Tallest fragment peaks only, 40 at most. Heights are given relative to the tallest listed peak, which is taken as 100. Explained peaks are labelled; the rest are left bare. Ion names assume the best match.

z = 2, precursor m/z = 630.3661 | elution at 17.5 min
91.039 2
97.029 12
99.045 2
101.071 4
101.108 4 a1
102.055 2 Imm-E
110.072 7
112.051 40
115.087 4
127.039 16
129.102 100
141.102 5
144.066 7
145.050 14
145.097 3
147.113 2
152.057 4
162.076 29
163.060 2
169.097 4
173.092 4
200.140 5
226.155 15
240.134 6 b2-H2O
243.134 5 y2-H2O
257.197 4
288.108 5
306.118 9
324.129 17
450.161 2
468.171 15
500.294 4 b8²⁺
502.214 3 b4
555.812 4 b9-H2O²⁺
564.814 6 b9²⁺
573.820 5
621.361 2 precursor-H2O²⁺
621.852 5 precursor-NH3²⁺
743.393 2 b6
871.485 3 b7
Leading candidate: KEEDLKKKEL [probable, 90%]
Modified residues: none | Elemental formula: C55H98N14O19 | Monoisotopic mass: 1258.7133 Da | Error: +3.5 ppm | Matched intensity: 12% | Cleavages seen: 5 of 9 | Organism: Homo sapiens

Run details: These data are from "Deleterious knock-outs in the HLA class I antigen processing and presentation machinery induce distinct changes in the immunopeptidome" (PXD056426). Sample: Homo sapiens. The sample: strain: HAP1; material: cultured cells; extract: HLA class I immunopeptides (W6/32 immunoprecipitation). Measurement was carried out with no protease digestion. The measurements used Q Exactive HF as the mass spectrometer and HCD for fragmentation.